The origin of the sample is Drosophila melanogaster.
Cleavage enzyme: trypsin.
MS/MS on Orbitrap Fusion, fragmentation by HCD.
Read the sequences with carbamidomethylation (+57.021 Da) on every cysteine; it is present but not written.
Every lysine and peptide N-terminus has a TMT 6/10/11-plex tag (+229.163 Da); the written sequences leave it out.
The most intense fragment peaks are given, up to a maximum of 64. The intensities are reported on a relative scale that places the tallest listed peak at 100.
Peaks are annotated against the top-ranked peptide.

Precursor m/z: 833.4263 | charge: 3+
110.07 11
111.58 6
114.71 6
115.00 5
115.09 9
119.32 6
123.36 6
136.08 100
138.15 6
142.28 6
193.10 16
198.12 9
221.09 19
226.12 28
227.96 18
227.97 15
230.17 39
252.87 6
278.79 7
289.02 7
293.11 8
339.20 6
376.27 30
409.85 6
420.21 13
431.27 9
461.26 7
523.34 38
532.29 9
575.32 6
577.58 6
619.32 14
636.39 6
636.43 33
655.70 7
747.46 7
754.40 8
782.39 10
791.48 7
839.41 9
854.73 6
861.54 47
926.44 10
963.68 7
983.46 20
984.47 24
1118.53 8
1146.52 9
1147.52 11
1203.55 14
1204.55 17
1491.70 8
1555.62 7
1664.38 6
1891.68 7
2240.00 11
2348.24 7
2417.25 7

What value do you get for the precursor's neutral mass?
Evaluating 3 × (m/z − 1.00728) gives 2497.257 Da.

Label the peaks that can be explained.
y1 +K = 376.27, y2 +F = 523.34, y3 +I = 636.43, y5 +PQ = 861.54, y5++ = 431.27, b3 +SSG = 461.26, b4 +A = 532.29, b5 +S = 619.32, b6 +Y = 782.39, b7 +G = 839.41, b8 +S = 926.44, b9 +G = 983.46, b10 +Y = 1146.52, b11 +G = 1203.55, y4-NH3 = 747.46, a6 = 754.40, a10 = 1118.53, internal-YG-CO = 193.10, internal-PQ-CO = 198.12, internal-YG = 221.09, internal-PQ = 226.12, internal-YE = 293.11, internal-PQI = 339.20, imm(Y) = 136.08, intact tag = 230.17, b9 iso1 = 984.47, b10 iso1 = 1147.52, b11 iso1 = 1204.55

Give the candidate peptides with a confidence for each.
SSGASYGSGYGYEAAPQIFK
Certainty: confident, 99%
Other contenders: none found